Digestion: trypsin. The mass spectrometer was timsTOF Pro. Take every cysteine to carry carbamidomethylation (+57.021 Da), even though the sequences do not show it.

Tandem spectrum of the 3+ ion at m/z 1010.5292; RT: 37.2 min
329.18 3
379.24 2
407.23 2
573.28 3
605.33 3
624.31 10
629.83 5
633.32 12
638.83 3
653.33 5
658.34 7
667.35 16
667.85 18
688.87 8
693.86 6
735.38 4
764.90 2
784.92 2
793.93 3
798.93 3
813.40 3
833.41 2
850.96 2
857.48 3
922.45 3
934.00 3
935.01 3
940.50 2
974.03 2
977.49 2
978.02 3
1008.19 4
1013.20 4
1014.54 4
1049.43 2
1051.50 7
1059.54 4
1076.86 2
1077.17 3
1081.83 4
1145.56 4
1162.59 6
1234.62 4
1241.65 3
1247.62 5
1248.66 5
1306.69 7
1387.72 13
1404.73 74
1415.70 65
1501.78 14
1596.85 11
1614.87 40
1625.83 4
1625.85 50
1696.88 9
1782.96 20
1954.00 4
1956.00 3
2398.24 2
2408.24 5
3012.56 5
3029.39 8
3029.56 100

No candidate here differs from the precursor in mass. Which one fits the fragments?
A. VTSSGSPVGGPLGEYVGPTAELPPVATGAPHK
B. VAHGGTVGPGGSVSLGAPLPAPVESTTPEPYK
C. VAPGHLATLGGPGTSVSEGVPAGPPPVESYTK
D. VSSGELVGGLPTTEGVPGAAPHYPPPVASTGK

Candidate B: VAHGGTVGPGGSVSLGAPLPAPVESTTPEPYK. b and y ions with a match: 0 for A, 22 for B, 2 for C and 2 for D.

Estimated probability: 0.99
Marked peaks: 407.23 (y(3)), 633.32 (y(5)), 922.45 (y(8)), 1051.50 (y(9)), 1247.62 (y(11)), 624.31 (y(11)(2+)), 1415.70 (y(13)), 764.90 (y(14)(2+)), 1625.85 (y(15)), 1696.88 (y(16)), 934.00 (y(18)(2+)), 1954.00 (y(19)), 2408.24 (y(25)), 833.41 (b(10)), 977.49 (b(12)), 638.83 (b(15)(2+)), 667.35 (b(16)(2+)), 1404.73 (b(17)), 1501.78 (b(18)), 1614.87 (b(19)), 1782.96 (b(21)), 940.50 (b(22)(2+)), 1145.56 (b(14)-H2O), 573.28 (b(14)-H2O(2+)), 629.83 (b(15)-H2O(2+)), 658.34 (b(16)-H2O(2+)), 693.86 (b(17)-H2O(2+)), 1596.85 (b(19)-H2O), 798.93 (b(19)-H2O(2+)), 3029.56 (precursor), 329.18 (internal SLGA), 379.24 (internal APLP), 667.85 (b(16)(2+) iso1)